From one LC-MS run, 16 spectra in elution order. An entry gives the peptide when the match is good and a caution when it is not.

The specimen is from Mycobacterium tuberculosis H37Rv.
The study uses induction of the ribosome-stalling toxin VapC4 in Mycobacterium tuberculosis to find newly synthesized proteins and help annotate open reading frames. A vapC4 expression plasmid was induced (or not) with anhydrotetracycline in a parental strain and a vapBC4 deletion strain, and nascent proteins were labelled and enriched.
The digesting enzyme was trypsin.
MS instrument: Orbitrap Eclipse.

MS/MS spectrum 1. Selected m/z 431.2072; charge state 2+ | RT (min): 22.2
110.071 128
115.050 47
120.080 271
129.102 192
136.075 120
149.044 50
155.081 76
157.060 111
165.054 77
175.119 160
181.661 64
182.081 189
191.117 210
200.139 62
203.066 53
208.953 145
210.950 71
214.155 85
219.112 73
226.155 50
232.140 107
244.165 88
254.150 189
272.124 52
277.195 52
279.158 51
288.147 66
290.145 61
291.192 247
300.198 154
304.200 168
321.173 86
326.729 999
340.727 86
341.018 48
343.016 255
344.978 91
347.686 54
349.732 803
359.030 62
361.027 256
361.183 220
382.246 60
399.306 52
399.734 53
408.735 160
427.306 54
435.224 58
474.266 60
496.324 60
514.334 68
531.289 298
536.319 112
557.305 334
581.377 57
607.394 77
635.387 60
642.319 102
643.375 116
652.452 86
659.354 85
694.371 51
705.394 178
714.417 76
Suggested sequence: SDQGLADR
Estimated probability: 90%
Peak assignments:
175.119	y1
290.145	y2
361.183	y3
474.266	y4
531.289	y5
659.354	y6
203.066	b2
642.319	y6-NH3
321.173	y6-H2O^2+

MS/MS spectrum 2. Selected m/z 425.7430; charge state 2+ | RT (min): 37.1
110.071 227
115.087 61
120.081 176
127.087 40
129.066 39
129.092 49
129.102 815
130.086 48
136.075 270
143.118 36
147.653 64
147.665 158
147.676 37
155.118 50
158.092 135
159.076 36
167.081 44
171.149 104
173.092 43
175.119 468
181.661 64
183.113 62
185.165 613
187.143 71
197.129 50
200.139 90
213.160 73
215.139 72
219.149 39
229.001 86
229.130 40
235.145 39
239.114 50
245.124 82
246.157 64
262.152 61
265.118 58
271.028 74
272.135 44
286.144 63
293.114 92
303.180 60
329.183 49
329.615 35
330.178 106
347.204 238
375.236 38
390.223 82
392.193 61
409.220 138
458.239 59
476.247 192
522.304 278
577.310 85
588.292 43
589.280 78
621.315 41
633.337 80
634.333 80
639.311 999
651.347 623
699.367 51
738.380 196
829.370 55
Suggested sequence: AKELFSR
Estimated probability: 99%
Peak assignments:
175.119	y1
262.152	y2
409.220	y3
522.304	y4
651.347	y5
390.223	y6^2+
200.139	b2
329.183	b3
158.092	y1-NH3
245.124	y2-NH3
392.193	y3-NH3
633.337	y5-H2O
183.113	b2-NH3
330.178	b6-NH3^2+
120.081	imm. F

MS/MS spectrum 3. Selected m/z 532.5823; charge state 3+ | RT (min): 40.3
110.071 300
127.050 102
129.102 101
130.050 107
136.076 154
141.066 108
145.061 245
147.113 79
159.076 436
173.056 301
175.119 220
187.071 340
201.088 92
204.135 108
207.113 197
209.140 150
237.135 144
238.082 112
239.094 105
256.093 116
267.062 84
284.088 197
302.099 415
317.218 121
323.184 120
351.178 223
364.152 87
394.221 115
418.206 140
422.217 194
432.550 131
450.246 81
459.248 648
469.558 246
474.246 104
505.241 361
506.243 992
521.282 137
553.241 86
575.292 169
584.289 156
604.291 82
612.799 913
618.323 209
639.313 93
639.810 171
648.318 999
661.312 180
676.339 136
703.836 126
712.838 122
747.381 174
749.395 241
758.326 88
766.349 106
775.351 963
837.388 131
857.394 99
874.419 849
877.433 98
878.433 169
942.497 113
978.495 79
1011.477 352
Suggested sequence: AYEVEAGEATTQNGR
Estimated probability: 90%
Peak assignments:
175.119	y1
474.246	y4
575.292	y5
676.339	y6
747.381	y7
364.152	b3
207.113	a2
136.076	imm. Y
Further peaks fit a co-eluting peptide: DGEAGGVHVNSDHFR/3 at m/z 532.91, with b2 173.056, b3 302.099, y3 459.248, y5 661.312, y6 775.351, y7 874.419, y8 1011.477

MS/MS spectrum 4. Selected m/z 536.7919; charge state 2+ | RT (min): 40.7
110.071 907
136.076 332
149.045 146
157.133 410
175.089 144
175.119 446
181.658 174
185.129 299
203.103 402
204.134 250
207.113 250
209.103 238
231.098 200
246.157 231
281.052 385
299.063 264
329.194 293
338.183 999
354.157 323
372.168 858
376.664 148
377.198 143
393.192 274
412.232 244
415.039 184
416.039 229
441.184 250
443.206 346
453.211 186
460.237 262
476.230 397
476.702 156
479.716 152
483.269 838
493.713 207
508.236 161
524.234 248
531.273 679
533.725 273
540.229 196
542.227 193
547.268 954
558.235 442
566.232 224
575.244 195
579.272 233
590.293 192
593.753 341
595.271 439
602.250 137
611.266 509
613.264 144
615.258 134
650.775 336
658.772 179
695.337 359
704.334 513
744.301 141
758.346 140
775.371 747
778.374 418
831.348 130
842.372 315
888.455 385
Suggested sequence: ALLANGEAGTR
Estimated probability: 90%
Peak assignments:
175.119	y1
590.293	y6
704.334	y7
775.371	y8
888.455	y9
185.129	b2
758.346	y8-NH3
157.133	a2
Further peaks fit a co-eluting peptide: AYHAM(+15.99)SSTHEANTMAM(+15.99)MAR/4 at m/z 536.48, with y2 246.157, b3 372.168, y3 377.198, b4 443.206, y4 524.234, y5 595.271

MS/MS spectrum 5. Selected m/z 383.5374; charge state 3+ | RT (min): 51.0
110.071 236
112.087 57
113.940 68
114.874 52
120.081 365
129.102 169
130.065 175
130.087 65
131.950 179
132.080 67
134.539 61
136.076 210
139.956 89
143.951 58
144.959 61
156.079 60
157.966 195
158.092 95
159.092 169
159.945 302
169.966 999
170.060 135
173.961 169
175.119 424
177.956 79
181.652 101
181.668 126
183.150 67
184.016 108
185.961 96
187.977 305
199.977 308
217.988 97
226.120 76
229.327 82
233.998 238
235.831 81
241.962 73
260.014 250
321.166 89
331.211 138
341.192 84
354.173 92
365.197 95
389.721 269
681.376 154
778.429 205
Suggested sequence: WSPPGGHVGVR
Estimated probability: 90%
Peak assignments:
175.119	y1
331.211	y3
681.376	y7
341.192	y7^2+
778.429	y8
389.721	y8^2+
158.092	y1-NH3
110.071	imm. H
112.087	imm. R-NH3
159.092	imm. W

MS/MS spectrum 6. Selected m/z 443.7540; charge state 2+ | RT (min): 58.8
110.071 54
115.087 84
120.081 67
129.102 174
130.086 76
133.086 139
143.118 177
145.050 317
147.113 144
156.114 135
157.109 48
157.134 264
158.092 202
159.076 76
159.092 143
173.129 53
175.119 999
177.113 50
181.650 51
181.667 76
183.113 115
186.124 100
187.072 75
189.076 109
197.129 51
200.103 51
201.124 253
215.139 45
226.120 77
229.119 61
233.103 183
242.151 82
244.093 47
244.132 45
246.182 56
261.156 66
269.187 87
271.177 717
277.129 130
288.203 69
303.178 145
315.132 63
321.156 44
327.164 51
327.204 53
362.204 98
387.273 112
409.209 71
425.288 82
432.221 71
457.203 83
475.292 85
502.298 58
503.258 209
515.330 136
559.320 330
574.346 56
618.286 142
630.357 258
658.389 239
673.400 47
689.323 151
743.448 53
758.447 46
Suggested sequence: EVVGDVLR
Estimated probability: 99%
Peak assignments:
175.119	y1
288.203	y2
387.273	y3
502.298	y4
559.320	y5
658.389	y6
229.119	b2
157.109	y1-H2O
158.092	y1-NH3
271.177	y2-NH3
201.124	a2
Further peaks fit a co-eluting peptide: NVQDAIADAEQR/3 at m/z 443.89, with y2 303.178, y3 432.221, b4 457.203, y4 503.258, y5 618.286, y6 689.323

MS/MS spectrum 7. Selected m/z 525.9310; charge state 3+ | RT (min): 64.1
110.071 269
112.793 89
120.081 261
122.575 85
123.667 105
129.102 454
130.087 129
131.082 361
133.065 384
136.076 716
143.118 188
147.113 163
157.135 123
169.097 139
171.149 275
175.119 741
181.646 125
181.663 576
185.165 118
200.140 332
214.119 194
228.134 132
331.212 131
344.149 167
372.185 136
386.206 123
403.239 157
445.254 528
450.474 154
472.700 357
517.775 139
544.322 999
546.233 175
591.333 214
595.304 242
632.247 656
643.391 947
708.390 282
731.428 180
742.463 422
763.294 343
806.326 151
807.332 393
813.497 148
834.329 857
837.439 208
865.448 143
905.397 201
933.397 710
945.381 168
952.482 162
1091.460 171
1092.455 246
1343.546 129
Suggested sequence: MRNDDMAVVVNGVR
Estimated probability: 99%
Peak assignments:
175.119	y1
331.212	y3
445.254	y4
544.322	y5
643.391	y6
742.463	y7
813.497	y8
632.247	b5
763.294	b6
834.329	b7
933.397	b8
806.326	a7
905.397	a8
214.119	int(VN)

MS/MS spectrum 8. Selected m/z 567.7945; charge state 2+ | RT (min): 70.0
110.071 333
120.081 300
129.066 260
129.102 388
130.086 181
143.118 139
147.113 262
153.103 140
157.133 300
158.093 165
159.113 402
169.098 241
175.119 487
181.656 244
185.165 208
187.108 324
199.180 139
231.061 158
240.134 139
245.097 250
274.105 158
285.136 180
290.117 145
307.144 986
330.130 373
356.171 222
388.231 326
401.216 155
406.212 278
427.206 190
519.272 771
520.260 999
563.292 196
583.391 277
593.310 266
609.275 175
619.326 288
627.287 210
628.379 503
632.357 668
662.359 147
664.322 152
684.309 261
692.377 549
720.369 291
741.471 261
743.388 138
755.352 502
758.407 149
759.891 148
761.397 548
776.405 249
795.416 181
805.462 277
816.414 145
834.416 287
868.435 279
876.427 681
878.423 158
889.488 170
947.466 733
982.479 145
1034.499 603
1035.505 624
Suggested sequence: DDVIVM(+15.99)LSAR
Estimated probability: 90%
Peak assignments:
175.119	y1
593.310	y5
692.377	y6
805.462	y7
231.061	b2
330.130	b3
158.093	y1-NH3
628.379	y6-CH4SO
Further peaks fit a co-eluting peptide: GAEAFHAALNTVNVC(+57.02)K/3 at m/z 567.95, with b2 129.066, y1 147.113, y2 307.144, y3 406.212, y5 619.326, b7 684.309, y6 720.369, b8 755.352, y7 834.416, b9 868.435, b10 982.479

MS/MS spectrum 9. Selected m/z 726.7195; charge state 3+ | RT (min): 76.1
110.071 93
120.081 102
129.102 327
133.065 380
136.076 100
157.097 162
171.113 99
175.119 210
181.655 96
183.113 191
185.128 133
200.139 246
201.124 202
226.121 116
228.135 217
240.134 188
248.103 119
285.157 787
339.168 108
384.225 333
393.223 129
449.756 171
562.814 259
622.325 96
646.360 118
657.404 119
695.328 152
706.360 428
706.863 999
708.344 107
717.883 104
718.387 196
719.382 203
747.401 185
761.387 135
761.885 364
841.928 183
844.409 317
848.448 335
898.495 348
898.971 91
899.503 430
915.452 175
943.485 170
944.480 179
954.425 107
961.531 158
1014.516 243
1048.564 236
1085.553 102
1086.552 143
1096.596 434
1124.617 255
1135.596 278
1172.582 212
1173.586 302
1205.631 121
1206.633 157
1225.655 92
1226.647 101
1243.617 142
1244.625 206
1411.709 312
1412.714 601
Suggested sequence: GVQVIAAQPAASAAVHNAEFAR
Estimated probability: 99%
Peak assignments:
175.119	y1
393.223	y3
844.409	y7
943.485	y8
1014.516	y9
1085.553	y10
1172.582	y11
1243.617	y12
1411.709	y14
706.360	y14^2+
157.097	b2
285.157	b3
384.225	b4
761.387	y15-H2O^2+
129.102	a2
240.134	int(PAA)
110.071	imm. H
120.081	imm. F
944.480	y8 isotope
1173.586	y11 isotope
1244.625	y12 isotope

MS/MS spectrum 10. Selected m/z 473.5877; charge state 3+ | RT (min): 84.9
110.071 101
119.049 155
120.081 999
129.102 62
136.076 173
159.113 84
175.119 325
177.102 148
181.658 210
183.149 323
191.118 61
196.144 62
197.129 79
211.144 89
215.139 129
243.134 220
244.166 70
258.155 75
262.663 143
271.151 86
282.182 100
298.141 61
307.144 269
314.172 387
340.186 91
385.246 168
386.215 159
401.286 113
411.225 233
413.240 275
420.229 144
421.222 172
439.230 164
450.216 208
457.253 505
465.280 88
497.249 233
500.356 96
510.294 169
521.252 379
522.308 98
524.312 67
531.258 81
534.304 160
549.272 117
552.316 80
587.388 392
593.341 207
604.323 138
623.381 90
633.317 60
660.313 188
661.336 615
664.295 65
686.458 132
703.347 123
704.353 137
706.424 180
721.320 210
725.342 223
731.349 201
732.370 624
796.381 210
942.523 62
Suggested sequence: IEAVPIAGFAQM(+15.99)R
Estimated probability: 99%
Peak assignments:
175.119	y1
450.216	y3
521.252	y4
725.342	y6
796.381	y7
243.134	b2
314.172	b3
413.240	b4
510.294	b5
623.381	b6
258.155	y2-CH4SO
386.215	y3-CH4SO
457.253	y4-CH4SO
604.323	y5-CH4SO
942.523	y9-CH4SO
215.139	a2
385.246	a4
282.182	int(PIA)
120.081	imm. F
Further peaks fit a co-eluting peptide: SLHTLFGDELC(+57.02)K/3 at m/z 473.90, with y2 307.144, y3 420.229, b4 439.230, y4 549.272, b5 552.316, y5 664.295, y6 721.320

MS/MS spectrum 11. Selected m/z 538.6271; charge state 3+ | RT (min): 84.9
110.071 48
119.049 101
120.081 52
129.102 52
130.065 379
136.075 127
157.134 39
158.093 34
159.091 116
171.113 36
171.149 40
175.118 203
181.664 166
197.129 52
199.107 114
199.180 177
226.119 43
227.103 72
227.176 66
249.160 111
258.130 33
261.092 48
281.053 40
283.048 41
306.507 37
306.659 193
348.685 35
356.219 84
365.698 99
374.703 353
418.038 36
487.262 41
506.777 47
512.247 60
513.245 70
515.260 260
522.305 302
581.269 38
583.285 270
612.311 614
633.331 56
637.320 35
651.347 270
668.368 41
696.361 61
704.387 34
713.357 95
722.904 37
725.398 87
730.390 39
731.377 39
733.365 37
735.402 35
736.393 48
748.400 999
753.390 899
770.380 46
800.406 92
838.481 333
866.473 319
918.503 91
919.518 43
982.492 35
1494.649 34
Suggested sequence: RPEEAIGLPETFVR
Estimated probability: 99%
Peak assignments:
175.118	y1
522.305	y4
651.347	y5
748.400	y6
374.703	y6^2+
918.503	y8
512.247	b4
583.285	b5
696.361	b6
348.685	b6^2+
753.390	b7
866.473	b8
158.093	y1-NH3
633.331	y5-H2O
730.390	y6-H2O
731.377	y6-NH3
365.698	y6-H2O^2+
725.398	a7
838.481	a8
171.113	int(IG)
199.107	int(PE-CO)
227.103	int(PE)
120.081	imm. F

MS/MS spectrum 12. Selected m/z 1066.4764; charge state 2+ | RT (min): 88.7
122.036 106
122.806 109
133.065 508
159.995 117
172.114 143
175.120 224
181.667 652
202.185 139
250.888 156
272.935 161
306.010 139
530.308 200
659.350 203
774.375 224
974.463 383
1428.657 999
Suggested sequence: MASGELDPDELAEDEANGLR
Estimated probability: 90%
Peak assignments:
175.120	y1
530.308	y5
659.350	y6
774.375	y7
974.463	y9
1428.657	y13

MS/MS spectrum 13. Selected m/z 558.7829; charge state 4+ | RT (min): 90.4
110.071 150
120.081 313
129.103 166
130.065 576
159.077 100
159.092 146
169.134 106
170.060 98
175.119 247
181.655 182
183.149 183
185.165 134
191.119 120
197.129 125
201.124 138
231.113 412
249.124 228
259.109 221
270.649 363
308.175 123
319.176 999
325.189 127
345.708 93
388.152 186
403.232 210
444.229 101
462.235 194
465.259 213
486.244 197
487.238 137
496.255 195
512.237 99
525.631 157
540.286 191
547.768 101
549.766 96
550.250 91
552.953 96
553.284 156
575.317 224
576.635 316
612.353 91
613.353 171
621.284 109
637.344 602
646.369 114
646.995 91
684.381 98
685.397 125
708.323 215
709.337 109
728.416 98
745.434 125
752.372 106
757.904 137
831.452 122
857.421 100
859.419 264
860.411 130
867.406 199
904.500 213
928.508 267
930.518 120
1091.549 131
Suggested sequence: EFEVAGLHIAAAGVDDPHIDR
Estimated probability: 99%
Peak assignments:
175.119	y1
403.232	y3
540.286	y4
270.649	y4^2+
637.344	y5
319.176	y5^2+
752.372	y6
867.406	y7
547.768	y10^2+
496.255	y14^3+
552.953	y16^3+
576.635	y17^3+
259.109	b2-H2O
388.152	b3-H2O
249.124	a2
308.175	int(GLH)
110.071	imm. H
120.081	imm. F
553.284	y16^3+ isotope

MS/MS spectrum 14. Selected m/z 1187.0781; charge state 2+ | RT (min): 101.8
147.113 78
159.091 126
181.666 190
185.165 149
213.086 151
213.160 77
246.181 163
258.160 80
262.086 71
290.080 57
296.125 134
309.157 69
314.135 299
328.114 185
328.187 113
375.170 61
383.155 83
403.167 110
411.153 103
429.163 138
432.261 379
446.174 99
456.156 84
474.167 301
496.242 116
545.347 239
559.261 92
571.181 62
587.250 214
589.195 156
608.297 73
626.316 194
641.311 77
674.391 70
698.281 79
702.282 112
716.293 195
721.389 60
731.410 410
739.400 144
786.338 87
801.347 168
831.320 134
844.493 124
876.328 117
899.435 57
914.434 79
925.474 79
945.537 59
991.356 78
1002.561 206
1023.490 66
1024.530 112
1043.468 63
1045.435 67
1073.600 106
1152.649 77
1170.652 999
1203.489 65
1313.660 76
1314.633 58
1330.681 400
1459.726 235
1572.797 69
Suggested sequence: IVDPDTC(+57.02)IEC(+57.02)PAGTIGEIWVK
Estimated probability: 99%
Peak assignments:
147.113	y1
246.181	y2
432.261	y3
545.347	y4
674.391	y5
731.410	y6
844.493	y7
945.537	y8
1002.561	y9
1073.600	y10
1170.652	y11
1330.681	y12
1459.726	y13
1572.797	y14
1023.490	y18^2+
213.160	b2
328.187	b3
641.311	b6
801.347	b7
914.434	b8
1043.468	b9
1152.649	y11-H2O
1313.660	y12-NH3
185.165	a2
213.086	int(DP)
262.086	int(TC(+57.02))
290.080	int(EC(+57.02))
296.125	int(PDT-H2O)
314.135	int(PDT)
328.114	int(DPD)
375.170	int(TC(+57.02)I)
403.167	int(C(+57.02)IE)
429.163	int(DPDT)
474.167	int(PDTC(+57.02))
587.250	int(PDTC(+57.02)I)
716.293	int(PDTC(+57.02)IE)
159.091	imm. W

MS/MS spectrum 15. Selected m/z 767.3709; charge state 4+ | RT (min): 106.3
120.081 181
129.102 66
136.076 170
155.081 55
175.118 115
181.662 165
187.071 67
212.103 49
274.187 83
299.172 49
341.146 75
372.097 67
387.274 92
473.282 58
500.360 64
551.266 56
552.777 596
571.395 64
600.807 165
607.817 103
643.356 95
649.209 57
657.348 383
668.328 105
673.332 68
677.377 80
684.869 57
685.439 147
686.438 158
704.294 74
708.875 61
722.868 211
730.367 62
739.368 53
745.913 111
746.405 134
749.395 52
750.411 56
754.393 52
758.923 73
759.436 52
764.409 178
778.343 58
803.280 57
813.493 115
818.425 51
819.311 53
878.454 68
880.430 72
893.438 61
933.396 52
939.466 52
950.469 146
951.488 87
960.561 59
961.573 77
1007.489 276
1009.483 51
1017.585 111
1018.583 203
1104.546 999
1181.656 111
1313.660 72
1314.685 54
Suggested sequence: VPALNPHQIDDLMMGC(+57.02)GLPGGESGFNIAR
Estimated probability: 90%
Peak assignments:
175.118	y1
473.282	y4
677.377	y6
764.409	y7
893.438	y8
950.469	y9
1007.489	y10
1104.546	y11
552.777	y11^2+
600.807	b11^2+
657.348	b12^2+
722.868	b13^2+
746.405	y7-H2O
155.081	int(PG)
187.071	int(GE)
212.103	int(NP)
299.172	int(ALN)
341.146	int(PGGE)
120.081	imm. F

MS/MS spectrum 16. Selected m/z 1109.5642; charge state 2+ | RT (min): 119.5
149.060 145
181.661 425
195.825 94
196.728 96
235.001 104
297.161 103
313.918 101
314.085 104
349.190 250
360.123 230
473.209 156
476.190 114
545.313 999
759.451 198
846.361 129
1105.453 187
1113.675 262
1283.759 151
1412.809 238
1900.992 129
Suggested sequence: MSDPDM(+15.99)IEGIIAAVTIPVMAK
Estimated probability: 45%
Could also be: M(+15.99)SDPDMIEGIIAAVTIPVMAK 45%
Peak assignments for the leading candidate:
349.190	y3
545.313	y5
759.451	y7
1113.675	y11
1283.759	y13
1412.809	y14
1105.453	b10
360.123	int(PDM(+15.99))
473.209	int(PDM(+15.99)I)